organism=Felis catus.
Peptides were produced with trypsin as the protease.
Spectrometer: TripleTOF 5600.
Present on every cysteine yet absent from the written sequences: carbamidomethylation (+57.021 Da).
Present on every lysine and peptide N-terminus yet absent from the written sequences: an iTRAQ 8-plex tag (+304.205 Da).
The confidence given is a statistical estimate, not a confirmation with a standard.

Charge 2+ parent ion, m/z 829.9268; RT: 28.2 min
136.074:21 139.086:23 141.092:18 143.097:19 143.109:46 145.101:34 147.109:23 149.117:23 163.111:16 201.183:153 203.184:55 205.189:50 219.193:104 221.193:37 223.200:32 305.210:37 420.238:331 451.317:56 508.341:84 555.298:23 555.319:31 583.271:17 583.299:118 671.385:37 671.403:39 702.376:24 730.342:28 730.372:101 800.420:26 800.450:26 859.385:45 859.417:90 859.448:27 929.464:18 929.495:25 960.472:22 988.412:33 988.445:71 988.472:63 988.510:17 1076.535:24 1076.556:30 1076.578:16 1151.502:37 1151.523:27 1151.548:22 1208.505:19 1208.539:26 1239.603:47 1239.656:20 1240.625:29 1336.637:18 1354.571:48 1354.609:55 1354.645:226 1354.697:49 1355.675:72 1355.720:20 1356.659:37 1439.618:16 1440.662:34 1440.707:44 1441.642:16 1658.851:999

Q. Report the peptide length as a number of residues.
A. The peptide is 8 residues long.

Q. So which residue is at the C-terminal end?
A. Lysine, K.

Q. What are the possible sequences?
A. DYFEEYGK [near certain, 99%]

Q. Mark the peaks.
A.
immonium Y	136.074
b1	420.238
y1	451.317
y2	508.341
a2	555.298
b2	583.299
y3	671.403
a3	702.376
b3	730.372
y4	800.450
b4	859.417
y5	929.495
b5	988.445
y6	1076.556
b6	1151.523
b7	1208.539
y7	1239.603
precursor	1658.851

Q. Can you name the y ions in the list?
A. y1, y2, y3, y4, y5, y6 and y7.